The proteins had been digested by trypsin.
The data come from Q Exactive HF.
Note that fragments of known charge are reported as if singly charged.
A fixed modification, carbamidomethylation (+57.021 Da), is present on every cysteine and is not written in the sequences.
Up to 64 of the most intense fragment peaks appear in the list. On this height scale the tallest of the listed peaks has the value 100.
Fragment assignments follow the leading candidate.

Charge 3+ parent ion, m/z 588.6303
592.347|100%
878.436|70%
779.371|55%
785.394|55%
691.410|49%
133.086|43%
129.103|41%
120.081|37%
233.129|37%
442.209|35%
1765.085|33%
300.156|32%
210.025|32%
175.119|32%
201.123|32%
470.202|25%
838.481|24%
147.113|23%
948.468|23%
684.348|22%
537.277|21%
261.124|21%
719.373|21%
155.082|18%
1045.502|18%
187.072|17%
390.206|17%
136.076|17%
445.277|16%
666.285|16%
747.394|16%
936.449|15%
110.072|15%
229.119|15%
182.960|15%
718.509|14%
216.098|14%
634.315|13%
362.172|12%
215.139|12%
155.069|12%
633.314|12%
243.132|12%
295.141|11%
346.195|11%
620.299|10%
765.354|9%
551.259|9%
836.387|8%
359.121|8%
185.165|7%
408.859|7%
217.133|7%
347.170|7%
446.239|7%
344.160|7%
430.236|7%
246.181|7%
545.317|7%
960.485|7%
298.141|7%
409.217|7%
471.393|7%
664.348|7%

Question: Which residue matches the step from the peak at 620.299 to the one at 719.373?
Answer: The gap amounts to 99.074; the matching residue is valine (V) at residue mass 99.068.

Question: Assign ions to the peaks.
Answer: [(120.081, "immonium F"), (136.076, "immonium Y"), (175.119, "y(1)"), (344.160, "int PYT-H2O"), (362.172, "int PYT"), (390.206, "y(3)"), (446.239, "int KYPG"), (537.277, "y(4)"), (620.299, "b(6)"), (684.348, "y(5)"), (719.373, "b(7)"), (785.394, "y(6)"), (948.468, "y(7)"), (1045.502, "y(8)")]

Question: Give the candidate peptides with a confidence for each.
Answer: SSKYPGVPYTFFSQR [confident, 99%]

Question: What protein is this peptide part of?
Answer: Phospholipase D (LOC100826235, I1HCG5), residues 165 to 179.